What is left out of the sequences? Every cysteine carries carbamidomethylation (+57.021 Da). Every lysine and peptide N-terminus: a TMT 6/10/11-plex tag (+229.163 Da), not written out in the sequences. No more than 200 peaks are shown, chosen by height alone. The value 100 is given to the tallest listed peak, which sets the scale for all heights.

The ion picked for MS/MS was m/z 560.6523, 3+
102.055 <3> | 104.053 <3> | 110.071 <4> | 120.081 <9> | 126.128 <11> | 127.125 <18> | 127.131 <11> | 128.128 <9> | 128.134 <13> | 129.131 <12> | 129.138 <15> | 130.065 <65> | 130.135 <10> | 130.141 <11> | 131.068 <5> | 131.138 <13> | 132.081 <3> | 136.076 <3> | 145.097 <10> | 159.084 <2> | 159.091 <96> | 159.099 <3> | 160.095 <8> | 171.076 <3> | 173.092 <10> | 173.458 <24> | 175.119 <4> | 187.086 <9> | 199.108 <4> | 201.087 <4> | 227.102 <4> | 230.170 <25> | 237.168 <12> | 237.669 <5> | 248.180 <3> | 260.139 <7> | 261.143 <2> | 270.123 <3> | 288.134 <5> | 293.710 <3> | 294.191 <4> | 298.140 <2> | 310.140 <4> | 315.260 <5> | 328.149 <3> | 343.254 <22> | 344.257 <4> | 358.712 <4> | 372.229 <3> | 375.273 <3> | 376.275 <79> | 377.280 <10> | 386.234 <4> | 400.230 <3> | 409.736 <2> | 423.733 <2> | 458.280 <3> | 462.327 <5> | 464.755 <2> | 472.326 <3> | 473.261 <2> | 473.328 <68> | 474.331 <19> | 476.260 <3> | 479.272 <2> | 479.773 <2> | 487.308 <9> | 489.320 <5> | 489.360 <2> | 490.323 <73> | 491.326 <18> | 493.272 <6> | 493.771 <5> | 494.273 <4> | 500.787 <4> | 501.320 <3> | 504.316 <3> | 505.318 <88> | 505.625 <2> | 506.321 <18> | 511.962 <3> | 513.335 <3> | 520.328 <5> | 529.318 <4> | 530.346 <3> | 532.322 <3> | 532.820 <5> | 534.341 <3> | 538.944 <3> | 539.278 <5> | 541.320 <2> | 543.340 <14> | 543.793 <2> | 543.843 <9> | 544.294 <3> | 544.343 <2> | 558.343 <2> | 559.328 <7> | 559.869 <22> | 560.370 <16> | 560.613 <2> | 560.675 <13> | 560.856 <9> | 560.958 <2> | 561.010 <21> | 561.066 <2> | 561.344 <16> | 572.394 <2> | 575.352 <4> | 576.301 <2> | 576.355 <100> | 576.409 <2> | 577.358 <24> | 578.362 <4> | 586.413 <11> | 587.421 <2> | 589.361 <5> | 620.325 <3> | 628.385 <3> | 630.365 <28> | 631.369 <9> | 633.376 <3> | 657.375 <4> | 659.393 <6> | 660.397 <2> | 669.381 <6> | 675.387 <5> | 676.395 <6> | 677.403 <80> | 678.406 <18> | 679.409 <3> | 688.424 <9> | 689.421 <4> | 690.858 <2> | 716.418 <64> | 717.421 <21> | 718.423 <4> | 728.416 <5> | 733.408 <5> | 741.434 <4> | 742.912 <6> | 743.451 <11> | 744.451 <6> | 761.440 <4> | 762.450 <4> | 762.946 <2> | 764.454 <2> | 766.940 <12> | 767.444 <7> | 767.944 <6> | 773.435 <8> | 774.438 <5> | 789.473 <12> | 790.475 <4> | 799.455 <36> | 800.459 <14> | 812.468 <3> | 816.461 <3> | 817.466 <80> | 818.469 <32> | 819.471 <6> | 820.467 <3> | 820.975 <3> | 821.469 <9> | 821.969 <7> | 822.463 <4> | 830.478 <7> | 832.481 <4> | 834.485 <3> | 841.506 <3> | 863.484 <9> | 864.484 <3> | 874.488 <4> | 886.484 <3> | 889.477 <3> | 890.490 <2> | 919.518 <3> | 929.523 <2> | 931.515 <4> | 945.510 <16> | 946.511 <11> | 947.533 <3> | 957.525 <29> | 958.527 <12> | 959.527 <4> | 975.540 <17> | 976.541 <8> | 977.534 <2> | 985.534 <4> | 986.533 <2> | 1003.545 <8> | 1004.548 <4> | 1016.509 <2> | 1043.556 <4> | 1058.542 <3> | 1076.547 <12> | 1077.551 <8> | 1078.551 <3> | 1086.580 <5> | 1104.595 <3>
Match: LFPETWTAEK (very strong, 99%)
Mods: only the fixed ones
Chemical formula: C74[13C]8H124N14[15N]2O21
Error: +0.9 ppm
Explained intensity: 59%
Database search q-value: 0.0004
Protein match: NADH dehydrogenase [ubiquinone] 1 alpha subcomplex assembly factor 4 (NDUFAF4, Q9P032)
Residues: 128-137
Taxon: Homo sapiens
Stretches of unproven order: P3-E4
Peak identities: y3 = 576.355, imm(W) = 159.091, y2 = 505.318, y4 = 677.403, b5 = 817.466, y1 = 376.275, b2 = 490.323, b4 = 716.418, b5-18 = 799.455, b5 13C = 818.469, intact tag = 230.170, y3 13C = 577.358, b1 = 343.254, b4 13C = 717.421, y2 13C = 506.321, y4 13C = 678.406, reporter ion = 127.125, b2 13C = 491.326, reporter ion = 129.138, b5-18 13C = 800.459, reporter ion = 128.134, reporter ion = 131.138, reporter ion = 129.131, a5 = 789.473, y7-17 = 1076.547, reporter ion = 127.131, reporter ion = 130.141, reporter ion = 126.128, internal-TA = 173.092, reporter ion = 130.135, y1 13C = 377.280, internal-TA-28 = 145.097, reporter ion = 128.128, imm(F) = 120.081, y2-18 = 487.308, y5 = 863.484, a4 = 688.424, y7-17 13C = 1077.551, b6 = 1003.545, imm(W) 13C = 160.095, internal-TW-28 = 260.139, y4-18 = 659.393, b5 13C2 = 819.471, internal-TW = 288.134, a1 = 315.260, b7-18 = 1086.580, a2 = 462.327, internal-PE = 227.102, internal-PET-18 = 310.140, b4 13C2 = 718.423, a5 13C = 790.475, b1 13C = 344.257, internal-AE = 201.087, b6 13C = 1004.548, a4 13C = 689.421, b6-18 = 985.534, internal-PE-28 = 199.108, y3 13C2 = 578.362, b5 13C3 = 820.467, y5 13C = 864.484, imm(E) = 102.055, y7-17 13C2 = 1078.551, b7 = 1104.595, internal-TW-18 = 270.123, internal-PET = 328.149, y4 13C2 = 679.409, y3-18 = 558.343, internal-TW-28 13C = 261.143, b6-18 13C = 986.533, y4-18 13C = 660.397, y5-17(2+) = 423.733

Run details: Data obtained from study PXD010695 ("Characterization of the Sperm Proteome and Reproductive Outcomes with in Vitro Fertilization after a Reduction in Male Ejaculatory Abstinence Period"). Sample: Homo sapiens. Experimental condition: material: sperm from semen; clinical group: normal. The digest was prepared with trypsin. Fragmentation was carried out by HCD, with Orbitrap Fusion as the instrument.